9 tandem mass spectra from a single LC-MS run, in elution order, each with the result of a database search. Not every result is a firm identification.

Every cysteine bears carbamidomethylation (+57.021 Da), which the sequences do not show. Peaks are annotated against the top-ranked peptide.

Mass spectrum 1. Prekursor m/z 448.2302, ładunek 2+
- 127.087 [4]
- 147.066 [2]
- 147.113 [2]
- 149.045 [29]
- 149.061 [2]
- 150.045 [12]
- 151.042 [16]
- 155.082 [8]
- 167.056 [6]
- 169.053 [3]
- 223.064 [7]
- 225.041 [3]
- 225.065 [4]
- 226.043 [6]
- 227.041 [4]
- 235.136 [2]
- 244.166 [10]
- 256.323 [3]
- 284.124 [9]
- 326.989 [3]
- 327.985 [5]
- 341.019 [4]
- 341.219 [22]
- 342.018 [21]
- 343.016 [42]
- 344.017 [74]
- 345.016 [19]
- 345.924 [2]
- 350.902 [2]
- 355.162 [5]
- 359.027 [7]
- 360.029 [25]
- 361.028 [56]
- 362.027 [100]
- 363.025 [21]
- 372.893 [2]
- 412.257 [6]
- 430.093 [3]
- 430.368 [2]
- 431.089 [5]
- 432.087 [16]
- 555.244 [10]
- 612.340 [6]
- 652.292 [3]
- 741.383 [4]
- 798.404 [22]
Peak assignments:
147.113  y1 +K
244.166  y2 +P
341.219  y3 +P
412.257  y4 +A
612.340  y6 +AE
741.383  y7 +E
798.404  y8 +G
155.082  b2 +PG
284.124  b3 +E
355.162  b4 +A
555.244  b6 +EA
652.292  b7 +P
127.087  a2
Best match: PGEAEAPPK
Match confidence: confident, 99%
Matched intensity: 18%
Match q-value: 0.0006
Organism: Homo sapiens
Residues the ladder does not order: none

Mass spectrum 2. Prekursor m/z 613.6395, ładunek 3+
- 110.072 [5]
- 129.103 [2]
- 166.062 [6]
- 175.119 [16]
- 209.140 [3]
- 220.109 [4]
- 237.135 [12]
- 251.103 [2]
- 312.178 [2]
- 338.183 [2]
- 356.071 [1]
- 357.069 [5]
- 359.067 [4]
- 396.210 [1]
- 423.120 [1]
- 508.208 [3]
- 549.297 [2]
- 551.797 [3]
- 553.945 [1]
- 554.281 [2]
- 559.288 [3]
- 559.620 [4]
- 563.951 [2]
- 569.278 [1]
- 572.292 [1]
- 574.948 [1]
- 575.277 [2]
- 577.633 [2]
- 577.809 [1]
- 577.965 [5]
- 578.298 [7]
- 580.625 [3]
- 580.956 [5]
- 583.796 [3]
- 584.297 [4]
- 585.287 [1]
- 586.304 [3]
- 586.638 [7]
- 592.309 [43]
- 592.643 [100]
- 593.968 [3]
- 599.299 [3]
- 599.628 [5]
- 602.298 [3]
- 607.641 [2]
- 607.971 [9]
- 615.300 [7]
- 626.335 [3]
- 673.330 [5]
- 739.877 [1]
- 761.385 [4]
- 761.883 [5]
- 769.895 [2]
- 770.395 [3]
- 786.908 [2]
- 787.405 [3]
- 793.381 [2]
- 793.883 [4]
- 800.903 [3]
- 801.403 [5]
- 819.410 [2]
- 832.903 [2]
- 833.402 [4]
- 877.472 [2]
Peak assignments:
175.119  y1 +R
312.178  y2 +H
583.796  y9++
237.135  b2 +VH
338.183  b3 +T
673.330  b6 +VVD[Cation:Na]
832.903  b14++
551.797  y9-CH4SO++
793.381  y13-NH3++
209.140  a2
592.309  prec-CH4SO+++
607.641  prec-H2O+++
607.971  prec-NH3+++
110.072  imm H
793.883  y13-NH3++ isotope
Best match: VHTVVDRPQQPM[Oxidation]THR with a sodium ion in place of a proton (+21.982 Da); the site is not settled
Match confidence: unlikely, 25%
Other contenders: other, likely, 75%

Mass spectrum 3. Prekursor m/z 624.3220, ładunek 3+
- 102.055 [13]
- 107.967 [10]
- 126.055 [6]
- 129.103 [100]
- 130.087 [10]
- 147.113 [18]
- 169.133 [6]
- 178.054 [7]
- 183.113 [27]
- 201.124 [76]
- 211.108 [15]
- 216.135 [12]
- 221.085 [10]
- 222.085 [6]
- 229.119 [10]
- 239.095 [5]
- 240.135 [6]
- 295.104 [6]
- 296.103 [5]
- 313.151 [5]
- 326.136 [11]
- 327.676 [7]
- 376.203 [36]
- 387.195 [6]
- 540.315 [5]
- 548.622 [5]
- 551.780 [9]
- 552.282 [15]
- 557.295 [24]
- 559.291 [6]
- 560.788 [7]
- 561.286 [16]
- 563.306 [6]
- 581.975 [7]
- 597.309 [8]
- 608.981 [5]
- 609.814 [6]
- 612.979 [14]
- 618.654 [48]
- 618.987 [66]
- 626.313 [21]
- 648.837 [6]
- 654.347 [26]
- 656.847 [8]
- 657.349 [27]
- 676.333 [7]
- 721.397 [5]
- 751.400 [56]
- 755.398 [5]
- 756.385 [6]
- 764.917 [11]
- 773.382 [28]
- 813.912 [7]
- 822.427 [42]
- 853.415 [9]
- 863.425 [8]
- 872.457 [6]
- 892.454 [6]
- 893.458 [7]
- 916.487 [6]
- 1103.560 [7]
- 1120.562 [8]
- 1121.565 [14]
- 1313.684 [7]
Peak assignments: none made
Best match: no peptide assigned

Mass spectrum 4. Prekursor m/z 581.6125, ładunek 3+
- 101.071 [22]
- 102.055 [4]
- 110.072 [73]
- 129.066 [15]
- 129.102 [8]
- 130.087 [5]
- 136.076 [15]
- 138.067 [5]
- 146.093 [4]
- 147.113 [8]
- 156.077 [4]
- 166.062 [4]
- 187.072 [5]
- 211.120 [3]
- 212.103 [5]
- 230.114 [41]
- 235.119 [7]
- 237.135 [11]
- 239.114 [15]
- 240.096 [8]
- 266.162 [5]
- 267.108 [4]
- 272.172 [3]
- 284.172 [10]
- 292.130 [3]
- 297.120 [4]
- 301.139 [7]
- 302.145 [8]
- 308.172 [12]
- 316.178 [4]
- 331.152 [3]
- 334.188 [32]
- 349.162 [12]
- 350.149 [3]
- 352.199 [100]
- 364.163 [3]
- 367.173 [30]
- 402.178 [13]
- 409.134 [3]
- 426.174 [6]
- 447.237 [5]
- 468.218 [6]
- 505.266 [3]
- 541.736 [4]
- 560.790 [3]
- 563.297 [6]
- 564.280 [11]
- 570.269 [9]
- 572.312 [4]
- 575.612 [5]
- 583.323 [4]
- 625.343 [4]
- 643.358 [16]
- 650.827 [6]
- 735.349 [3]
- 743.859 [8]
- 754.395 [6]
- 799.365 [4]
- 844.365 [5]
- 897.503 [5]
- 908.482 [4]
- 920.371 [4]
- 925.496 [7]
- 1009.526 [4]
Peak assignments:
147.113  y1 +K
284.172  y2 +H
447.237  y3 +Y
643.358  y5 +PV
908.482  y7 +HQ
1009.526  y8 +T
505.266  y8++
650.827  y10++ +YQ
743.859  y12++ +GE
129.102  y1-H2O
130.087  y1-NH3
266.162  y2-H2O
754.395  y6-NH3
735.349  y12-NH3++
239.114  b2-H2O
240.096  b2-NH3
297.120  b3-NH3
541.736  b9-H2O++
101.071  a1
575.612  prec-H2O+++
349.162  int QTH-H2O
367.173  int QTH
102.055  imm E
110.072  imm H
136.076  imm Y
Best match: QQGEYQTHQPVYHK
Match confidence: confident, 99%
Matched intensity: 43%
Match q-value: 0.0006
Organism: Homo sapiens
Residues the ladder does not order: G3-E4, Y5-Q6, H8-Q9, P10-V11

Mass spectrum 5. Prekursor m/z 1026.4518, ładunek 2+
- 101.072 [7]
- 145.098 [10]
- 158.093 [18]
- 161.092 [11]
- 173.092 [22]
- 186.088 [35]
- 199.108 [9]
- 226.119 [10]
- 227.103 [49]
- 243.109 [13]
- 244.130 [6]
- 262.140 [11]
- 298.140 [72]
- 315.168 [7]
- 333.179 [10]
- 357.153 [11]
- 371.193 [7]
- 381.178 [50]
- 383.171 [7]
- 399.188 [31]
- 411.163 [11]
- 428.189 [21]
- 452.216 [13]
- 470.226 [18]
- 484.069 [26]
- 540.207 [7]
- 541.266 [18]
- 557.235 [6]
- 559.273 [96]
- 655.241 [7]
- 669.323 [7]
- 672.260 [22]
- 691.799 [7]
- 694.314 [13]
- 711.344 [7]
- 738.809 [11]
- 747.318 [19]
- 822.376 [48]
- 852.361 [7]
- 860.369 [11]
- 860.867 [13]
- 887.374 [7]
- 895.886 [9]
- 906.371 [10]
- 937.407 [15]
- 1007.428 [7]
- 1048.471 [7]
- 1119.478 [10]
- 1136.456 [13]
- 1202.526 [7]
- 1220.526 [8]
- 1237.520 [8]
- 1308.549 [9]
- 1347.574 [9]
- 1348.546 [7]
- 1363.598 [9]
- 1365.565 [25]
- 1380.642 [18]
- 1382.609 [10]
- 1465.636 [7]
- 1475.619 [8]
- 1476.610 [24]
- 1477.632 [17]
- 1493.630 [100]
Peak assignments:
161.092  y2 +AA
262.140  y3 +T
333.179  y4 +A
559.273  y6 +PE
1380.642  y13
186.088  b2 +NA
243.109  b3 +G
357.153  b4 +N
428.189  b5 +A
557.235  b6 +E
672.260  b7 +D
906.371  b9 +PH
1007.428  b10 +T
1136.456  b11 +E
1237.520  b12 +T
1365.565  b13 +Q
1493.630  b14 +Q
747.318  b14++
860.369  b16++ +PE
895.886  b17++ +A
244.130  y3-H2O
315.168  y4-H2O
541.266  y6-H2O
669.323  y7-H2O
411.163  b5-NH3
540.207  b6-NH3
1348.546  b13-NH3
1475.619  b14-H2O
1476.610  b14-NH3
738.809  b14-NH3++
887.374  b17-NH3++
937.407  b18-H2O++
158.093  a2
1465.636  a14
145.098  int AT-CO
173.092  int AT
199.108  int PE-CO
226.119  int QP
227.103  int PE
298.140  int PEA
399.188  int PEAT
470.226  int PEATA
694.314  int PHTETQ
101.072  imm Q
860.867  b16++ isotope
Best match: NAGNAEDPHTETQQPEATAA
Match confidence: confident, 99%
Matched intensity: 77%
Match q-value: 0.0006
Organism: Homo sapiens
Residues the ladder does not order: N1-A2, P8-H9, P15-E16

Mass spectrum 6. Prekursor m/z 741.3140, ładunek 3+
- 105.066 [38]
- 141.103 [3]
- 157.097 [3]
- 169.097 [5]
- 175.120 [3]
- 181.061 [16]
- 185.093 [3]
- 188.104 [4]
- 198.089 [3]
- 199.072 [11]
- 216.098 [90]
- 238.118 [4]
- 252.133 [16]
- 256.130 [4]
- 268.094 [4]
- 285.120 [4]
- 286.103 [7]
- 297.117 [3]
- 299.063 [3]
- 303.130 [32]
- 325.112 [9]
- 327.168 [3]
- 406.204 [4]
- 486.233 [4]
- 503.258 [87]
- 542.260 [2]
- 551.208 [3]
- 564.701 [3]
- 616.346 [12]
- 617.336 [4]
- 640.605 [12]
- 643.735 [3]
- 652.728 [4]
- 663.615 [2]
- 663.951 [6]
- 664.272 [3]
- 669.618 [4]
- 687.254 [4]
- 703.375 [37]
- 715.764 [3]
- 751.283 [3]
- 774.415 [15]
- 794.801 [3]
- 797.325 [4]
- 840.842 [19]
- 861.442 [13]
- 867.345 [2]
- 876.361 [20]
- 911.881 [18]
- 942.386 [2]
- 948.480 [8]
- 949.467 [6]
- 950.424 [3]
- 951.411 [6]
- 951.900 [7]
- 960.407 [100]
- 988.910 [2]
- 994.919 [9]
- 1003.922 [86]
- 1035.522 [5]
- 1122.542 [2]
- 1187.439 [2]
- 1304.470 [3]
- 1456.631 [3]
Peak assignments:
175.120  y1 +R
406.204  y4 +SSG
503.258  y5 +P
252.133  y5++
616.346  y6 +L
703.375  y7 +S
774.415  y8 +A
861.442  y9 +S
948.480  y10 +S
1122.542  y12 +SS
1456.631  y15 +CSS
797.325  y16++ +D[Cation:Na]
840.842  y17++ +S
876.361  y18++ +A
911.881  y19++ +A
960.407  y20++ +P
640.605  y20+++
1003.922  y21++ +S
669.618  y21+++
216.098  b2 +SQ
303.130  b3 +S
542.260  b6 +PAA
1187.439  b12
486.233  y5-NH3
951.411  y20-H2O++
951.900  y20-NH3++
994.919  y21-H2O++
198.089  b2-H2O
199.072  b2-NH3
285.120  b3-H2O
286.103  b3-NH3
188.104  a2
141.103  int PA-CO
157.097  int SP-CO
169.097  int PA
185.093  int SP
238.118  int SPA-H2O
256.130  int SPA
327.168  int SPAA
Best match: SQSPAASDCSSSSSSASLPSSGR with a sodium ion in place of a proton (+21.982 Da); the site is not settled
Match confidence: probable, 90%
Organism: Homo sapiens

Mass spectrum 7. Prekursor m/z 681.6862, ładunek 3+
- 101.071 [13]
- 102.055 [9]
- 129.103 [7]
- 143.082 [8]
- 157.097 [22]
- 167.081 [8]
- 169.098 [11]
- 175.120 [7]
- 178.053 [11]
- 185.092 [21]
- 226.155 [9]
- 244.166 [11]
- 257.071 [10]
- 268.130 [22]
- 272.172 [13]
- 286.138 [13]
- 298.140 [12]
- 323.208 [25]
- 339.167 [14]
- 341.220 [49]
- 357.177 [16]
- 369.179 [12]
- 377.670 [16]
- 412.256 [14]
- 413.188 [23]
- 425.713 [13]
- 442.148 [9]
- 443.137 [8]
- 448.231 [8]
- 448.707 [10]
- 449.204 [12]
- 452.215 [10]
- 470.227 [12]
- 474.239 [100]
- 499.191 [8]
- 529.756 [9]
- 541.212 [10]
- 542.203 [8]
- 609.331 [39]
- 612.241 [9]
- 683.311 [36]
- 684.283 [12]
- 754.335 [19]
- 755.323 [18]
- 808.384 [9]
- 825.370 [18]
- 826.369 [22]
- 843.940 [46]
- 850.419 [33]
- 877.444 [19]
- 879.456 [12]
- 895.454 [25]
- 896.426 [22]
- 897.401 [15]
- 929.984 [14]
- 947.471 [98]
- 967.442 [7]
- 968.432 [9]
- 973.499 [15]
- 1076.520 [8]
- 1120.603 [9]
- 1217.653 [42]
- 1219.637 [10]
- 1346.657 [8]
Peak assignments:
244.166  y2 +PK
341.220  y3 +P
412.256  y4 +A
895.454  y9
448.231  y9++
1120.603  y11 +PK
1217.653  y12 +P
609.331  y12++
843.940  y17++
879.456  y18++ +A
929.984  y19++ +T
973.499  y20++ +S
185.092  b2 +PS
286.138  b3 +T
357.177  b4 +A
129.103  y1-H2O
226.155  y2-H2O
323.208  y3-H2O
877.444  y9-H2O
167.081  b2-H2O
268.130  b3-H2O
339.167  b4-H2O
808.384  b9-H2O
157.097  a2
298.140  int PAE
369.179  int APAE
470.227  int PAEAT
102.055  imm E
Best match: PSTAPAEATPPKPGEAEAPPK
Match confidence: confident, 99%
Matched intensity: 44%
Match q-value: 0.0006
Organism: Homo sapiens
Residues the ladder does not order: P5-T9, P11-K12, P13-E17, P20-K21

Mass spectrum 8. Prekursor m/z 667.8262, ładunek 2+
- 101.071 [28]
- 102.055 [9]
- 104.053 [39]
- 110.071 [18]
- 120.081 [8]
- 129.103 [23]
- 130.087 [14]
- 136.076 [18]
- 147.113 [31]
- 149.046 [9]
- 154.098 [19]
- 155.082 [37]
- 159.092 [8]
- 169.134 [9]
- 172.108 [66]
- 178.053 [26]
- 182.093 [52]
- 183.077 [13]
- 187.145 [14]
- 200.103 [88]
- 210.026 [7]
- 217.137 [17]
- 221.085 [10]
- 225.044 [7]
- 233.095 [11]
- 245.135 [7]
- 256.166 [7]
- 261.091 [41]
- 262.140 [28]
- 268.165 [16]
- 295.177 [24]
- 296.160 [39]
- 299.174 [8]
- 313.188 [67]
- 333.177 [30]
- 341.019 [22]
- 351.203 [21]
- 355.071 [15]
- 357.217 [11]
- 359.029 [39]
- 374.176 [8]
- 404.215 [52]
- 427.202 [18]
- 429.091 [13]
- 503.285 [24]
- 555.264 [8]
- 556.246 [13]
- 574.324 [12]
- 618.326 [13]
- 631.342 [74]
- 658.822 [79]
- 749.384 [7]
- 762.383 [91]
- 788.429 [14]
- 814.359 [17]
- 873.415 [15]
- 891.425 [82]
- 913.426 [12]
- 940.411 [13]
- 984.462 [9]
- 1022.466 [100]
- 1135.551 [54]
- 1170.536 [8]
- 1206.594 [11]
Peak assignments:
147.113  y1 +K
262.140  y2 +D
333.177  y3 +A
404.215  y4 +A
503.285  y5 +V
574.324  y6 +A
631.342  y7 +G
762.383  y8 +M
891.425  y9 +E
1022.466  y10 +M
1135.551  y11 +I
1206.594  y12 +A
200.103  b2 +QA
313.188  b3 +I
129.103  y1-H2O
130.087  y1-NH3
873.415  y9-H2O
182.093  b2-H2O
183.077  b2-NH3
295.177  b3-H2O
296.160  b3-NH3
427.202  b4-NH3
555.264  b5-H2O
556.246  b5-NH3
814.359  b8-H2O
913.426  b9-H2O
984.462  b10-H2O
1170.536  b12-H2O
101.071  a1
172.108  a2
658.822  prec-H2O++
217.137  int IM-CO
233.095  int ME-CO
245.135  int IM
261.091  int ME
299.174  int GAVA
374.176  int IME
102.055  imm E
104.053  imm M
Best match: QAIMEMGAVAADK
Match confidence: confident, 99%
Matched intensity: 78%
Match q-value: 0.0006
Organism: Homo sapiens
Residues the ladder does not order: none

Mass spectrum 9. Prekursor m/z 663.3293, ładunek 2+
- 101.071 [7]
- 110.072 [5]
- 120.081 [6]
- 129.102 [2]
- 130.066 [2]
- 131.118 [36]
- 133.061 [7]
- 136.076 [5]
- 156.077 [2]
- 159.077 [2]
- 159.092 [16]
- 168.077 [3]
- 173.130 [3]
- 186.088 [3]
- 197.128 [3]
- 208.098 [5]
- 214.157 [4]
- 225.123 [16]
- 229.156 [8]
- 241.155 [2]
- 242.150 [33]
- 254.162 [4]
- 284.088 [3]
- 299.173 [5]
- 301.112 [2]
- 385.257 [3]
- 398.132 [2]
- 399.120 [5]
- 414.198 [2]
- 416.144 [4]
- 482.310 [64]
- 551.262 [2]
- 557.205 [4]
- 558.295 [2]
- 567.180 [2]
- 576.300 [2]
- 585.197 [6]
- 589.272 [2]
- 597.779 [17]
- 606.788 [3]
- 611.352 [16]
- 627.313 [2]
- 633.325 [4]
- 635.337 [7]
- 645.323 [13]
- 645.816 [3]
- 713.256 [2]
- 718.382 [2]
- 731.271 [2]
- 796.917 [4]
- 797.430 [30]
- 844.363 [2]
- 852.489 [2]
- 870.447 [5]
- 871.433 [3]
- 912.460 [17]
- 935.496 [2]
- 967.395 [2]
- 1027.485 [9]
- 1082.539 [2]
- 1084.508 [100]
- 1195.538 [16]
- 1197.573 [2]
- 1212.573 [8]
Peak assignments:
229.156  y2 +PL
385.257  y3 +R
482.310  y4 +P
611.352  y5 +E
797.430  y6 +W
912.460  y7 +D
1027.485  y8 +D
1084.508  y9 +G
1212.573  y10 +Q
606.788  y10++
242.150  b2 +IQ
299.173  b3 +G
414.198  b4 +D
597.779  b10++
1195.538  y10-NH3
225.123  b2-NH3
589.272  b10-NH3++
214.157  a2
186.088  int QG
254.162  int PR
416.144  int QGDD
101.071  imm Q
159.092  imm W
Best match: IQGDDWEPRPL
Match confidence: confident, 99%
Matched intensity: 69%
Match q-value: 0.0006
Organism: Homo sapiens
Residues the ladder does not order: none

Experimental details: Biological source: Homo sapiens. Experimental condition: strain: HEK293; material: cells; genotype: BAG3-FLAG + CaMKIIβ(D-S)-Myc overexpression; extract: anti-FLAG immunoprecipitate, BAG3 gel band, trypsin digest. Peptides were produced with trypsin as the protease. Spectra were acquired by HCD fragmentation; the instrument was Q Exactive.